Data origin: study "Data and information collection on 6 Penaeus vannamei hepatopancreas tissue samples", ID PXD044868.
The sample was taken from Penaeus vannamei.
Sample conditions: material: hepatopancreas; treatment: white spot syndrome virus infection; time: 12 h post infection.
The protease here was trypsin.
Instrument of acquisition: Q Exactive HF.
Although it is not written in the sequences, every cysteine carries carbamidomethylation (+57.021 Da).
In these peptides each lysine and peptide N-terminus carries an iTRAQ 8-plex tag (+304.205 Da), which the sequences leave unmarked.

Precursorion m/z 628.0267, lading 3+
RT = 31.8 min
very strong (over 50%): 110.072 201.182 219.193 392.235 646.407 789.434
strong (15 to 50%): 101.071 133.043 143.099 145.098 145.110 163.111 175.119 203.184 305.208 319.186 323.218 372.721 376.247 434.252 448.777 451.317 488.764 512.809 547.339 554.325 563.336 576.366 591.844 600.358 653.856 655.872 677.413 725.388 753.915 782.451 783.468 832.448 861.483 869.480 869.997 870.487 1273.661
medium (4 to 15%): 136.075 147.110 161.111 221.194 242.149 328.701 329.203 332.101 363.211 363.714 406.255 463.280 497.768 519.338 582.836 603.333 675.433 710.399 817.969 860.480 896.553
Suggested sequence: ASLVMGGERPEK
Reliability: 0.85
Competing matches: something unlisted (0.15)
Elemental formula: C67[13C]14H140N22[15N]2O24S; Calculated monoisotopic mass: 1881.0603 Da; Error: -1.1 ppm; Cleavages seen: 6 of 11; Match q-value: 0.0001; Organism: Penaeus vannamei; Specificity: one end was not made by the enzyme; Order not shown by the fragments: M5-R9, P10-E11
Marked peaks: 376.247 (b1); 753.915 (y11(2+)); 451.317 (y1); 677.413 (y3); 563.336 (y2-17); 653.856 (y9(2+)); 576.366 (b3); 675.433 (b4); 463.280 (b2); 710.399 (y10(2+)); 603.333 (b9(2+))